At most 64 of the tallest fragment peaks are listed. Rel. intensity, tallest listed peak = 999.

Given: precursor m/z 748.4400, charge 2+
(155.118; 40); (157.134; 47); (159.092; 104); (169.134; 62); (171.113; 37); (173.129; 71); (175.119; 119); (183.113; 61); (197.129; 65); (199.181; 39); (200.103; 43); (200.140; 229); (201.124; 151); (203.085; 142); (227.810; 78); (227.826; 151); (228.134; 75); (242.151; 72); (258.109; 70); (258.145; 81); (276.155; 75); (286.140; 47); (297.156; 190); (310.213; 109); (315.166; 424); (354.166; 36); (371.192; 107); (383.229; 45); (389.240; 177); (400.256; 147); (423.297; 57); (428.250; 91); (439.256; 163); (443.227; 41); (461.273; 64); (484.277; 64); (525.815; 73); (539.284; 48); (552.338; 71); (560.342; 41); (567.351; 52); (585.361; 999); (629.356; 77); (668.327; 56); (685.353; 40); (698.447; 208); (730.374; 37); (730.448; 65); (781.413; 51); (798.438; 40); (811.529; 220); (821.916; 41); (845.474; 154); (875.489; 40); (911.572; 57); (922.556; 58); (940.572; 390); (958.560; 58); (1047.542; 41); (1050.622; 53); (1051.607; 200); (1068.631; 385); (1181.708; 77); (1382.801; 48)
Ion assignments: 276.155 y2 +EK, 389.240 y3 +L, 585.361 y5 +PV, 698.447 y6 +L, 811.529 y7 +L, 940.572 y8 +E, 1068.631 y9 +Q, 1181.708 y10 +I, 1382.801 y12 +SN, 201.124 b2 +IS, 315.166 b3 +N, 428.250 b4 +I, 685.353 b6 +QE, 798.438 b7 +L, 258.145 y2-H2O, 567.351 y5-H2O, 922.556 y8-H2O, 1050.622 y9-H2O, 1051.607 y9-NH3, 525.815 y9-H2O 2+, 183.113 b2-H2O, 297.156 b3-H2O, 539.284 b5-NH3, 668.327 b6-NH3, 781.413 b7-NH3, 173.129 a2, 400.256 a4, 169.134 internal PV-CO, 197.129 internal PV, 200.140 internal NI-CO, 228.134 internal NI, 242.151 internal IQ, 258.109 internal QE, 310.213 internal LPV, 371.192 internal IQE, 423.297 internal LLPV, 439.256 internal PVLE, 443.227 internal SNIQ, 484.277 internal IQEL
Top candidate: ISNIQELLPVLEK (0.99)
Elemental formula: C68H118N16O21
Calculated monoisotopic mass: 1494.8657 Da
Precursor error: -0.2 ppm
Matched intensity: 77%
Cleavages seen: 10 of 12
Neutral mass: 1494.865 Da
Stretches of unproven order: P9-V10, E12-K13

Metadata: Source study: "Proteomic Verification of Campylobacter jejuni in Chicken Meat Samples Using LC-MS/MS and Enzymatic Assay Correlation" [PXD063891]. Digested with trypsin. The spectra were recorded on Orbitrap Exploris 240.